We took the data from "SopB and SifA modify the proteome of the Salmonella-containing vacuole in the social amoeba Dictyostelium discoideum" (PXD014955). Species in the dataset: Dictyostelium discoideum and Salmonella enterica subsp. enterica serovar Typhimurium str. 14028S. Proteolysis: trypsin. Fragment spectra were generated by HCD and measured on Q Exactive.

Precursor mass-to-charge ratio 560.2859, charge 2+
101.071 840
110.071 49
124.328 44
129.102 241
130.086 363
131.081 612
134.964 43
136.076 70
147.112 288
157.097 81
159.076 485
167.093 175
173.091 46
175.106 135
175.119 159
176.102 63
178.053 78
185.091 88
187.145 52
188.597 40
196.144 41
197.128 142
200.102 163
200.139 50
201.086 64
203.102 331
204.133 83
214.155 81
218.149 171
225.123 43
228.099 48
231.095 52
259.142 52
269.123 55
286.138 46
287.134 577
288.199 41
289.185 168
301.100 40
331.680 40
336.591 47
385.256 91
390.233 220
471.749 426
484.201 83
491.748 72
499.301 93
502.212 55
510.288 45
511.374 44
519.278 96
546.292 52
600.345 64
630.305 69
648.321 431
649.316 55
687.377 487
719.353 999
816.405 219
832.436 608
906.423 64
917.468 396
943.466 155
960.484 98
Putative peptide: TTTESTNPIR
Match probability: 99%
Not ruled out: nothing close
Chemical formula: C45H78N14O19
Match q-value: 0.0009
Precursor neutral mass: 1118.557 Da
Cleavage: one end was not made by the enzyme
Order taken from the database: T3-E4
Explained peaks:
- 175.106: a2
- 175.119: y1
- 185.091: b2-H2O
- 203.102: b2
- 286.138: b3-H2O
- 288.199: y2
- 385.256: y3
- 499.301: y4
- 502.212: b5-H2O
- 600.345: y5
- 687.377: y6
- 917.468: y8
Looks chimeric with: SAQLAEETAAK (2+), giving y1 147.112, b2 159.076, y2 218.149, b3 287.134, y3 289.185, y4 390.233, y5 519.278, y6 648.321, y7 719.353, y8 832.436